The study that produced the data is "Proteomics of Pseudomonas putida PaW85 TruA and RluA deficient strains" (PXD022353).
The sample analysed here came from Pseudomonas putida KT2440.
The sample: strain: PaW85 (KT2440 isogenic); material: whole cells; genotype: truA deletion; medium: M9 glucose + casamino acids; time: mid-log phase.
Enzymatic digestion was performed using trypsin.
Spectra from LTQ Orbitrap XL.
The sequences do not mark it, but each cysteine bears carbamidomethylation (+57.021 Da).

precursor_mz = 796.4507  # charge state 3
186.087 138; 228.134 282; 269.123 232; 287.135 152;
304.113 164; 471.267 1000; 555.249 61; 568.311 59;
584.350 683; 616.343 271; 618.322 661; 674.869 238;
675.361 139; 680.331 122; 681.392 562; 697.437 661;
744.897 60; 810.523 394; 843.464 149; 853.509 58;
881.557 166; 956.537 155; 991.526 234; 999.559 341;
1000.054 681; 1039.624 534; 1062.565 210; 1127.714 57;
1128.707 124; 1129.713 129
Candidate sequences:
1. LPAGTQLPAGSNQLSAALLLPAGAR - very likely
Mods: none
Formula: C105H179N31O32
Calculated mass: 2386.3332 Da
Error: -1.2 ppm
Explained intensity: 52%
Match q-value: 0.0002
Protein match: Membrane-bound lytic murein transglycosylase (PP_4798, Q88DM7)
Protein positions: 304-328
Organism: Pseudomonas putida
Neutral mass: 2386.330 Da
Labelled peaks: internal GTQ-H2O = 269.123, internal GTQ = 287.135, y5+ = 471.267, internal PAGSNQ = 555.249, b6+ = 568.311, y6+ = 584.350, b7+ = 681.392, y7+ = 697.437, y8+ = 810.523, y9+ = 881.557, y11+ = 1039.624